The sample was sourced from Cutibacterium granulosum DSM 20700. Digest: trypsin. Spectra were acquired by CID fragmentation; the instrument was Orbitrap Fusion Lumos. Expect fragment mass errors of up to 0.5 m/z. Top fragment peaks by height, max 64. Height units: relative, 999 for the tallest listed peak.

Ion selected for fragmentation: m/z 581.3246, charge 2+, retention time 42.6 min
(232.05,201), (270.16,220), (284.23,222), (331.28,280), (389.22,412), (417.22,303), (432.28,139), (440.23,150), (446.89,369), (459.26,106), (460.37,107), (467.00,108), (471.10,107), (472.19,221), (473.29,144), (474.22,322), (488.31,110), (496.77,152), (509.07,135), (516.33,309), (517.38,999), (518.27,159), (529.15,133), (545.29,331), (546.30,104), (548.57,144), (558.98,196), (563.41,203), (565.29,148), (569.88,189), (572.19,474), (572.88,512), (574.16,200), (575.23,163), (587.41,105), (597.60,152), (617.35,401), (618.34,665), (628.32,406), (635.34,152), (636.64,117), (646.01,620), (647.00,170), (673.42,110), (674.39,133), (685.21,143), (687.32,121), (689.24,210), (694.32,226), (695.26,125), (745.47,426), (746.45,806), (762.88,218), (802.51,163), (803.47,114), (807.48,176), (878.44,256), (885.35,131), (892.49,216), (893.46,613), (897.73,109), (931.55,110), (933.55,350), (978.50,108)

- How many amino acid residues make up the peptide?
  Residues: 12.

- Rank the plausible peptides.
  * LGVFGATGQVGR: 0.99

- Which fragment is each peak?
  232.05 → y2
270.16 → b3
331.28 → y3
389.22 → a4
417.22 → b4
446.89 → y9(2+)
459.26 → y4
474.22 → b5
516.33 → y5
545.29 → b6
546.30 → b6 isotope
572.19 → prec-H2O(2+)
617.35 → y6
628.32 → b7-H2O
745.47 → y8
892.49 → y9

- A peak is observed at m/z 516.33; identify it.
  The ion y5 gives the peak at m/z 516.33; it corresponds to the last 5 residues (GQVGR), charge 1+.

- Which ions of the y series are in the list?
  y2, y3, y4, y5, y6, y8 and y9.

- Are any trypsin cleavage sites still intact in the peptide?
  Missed cleavages: none.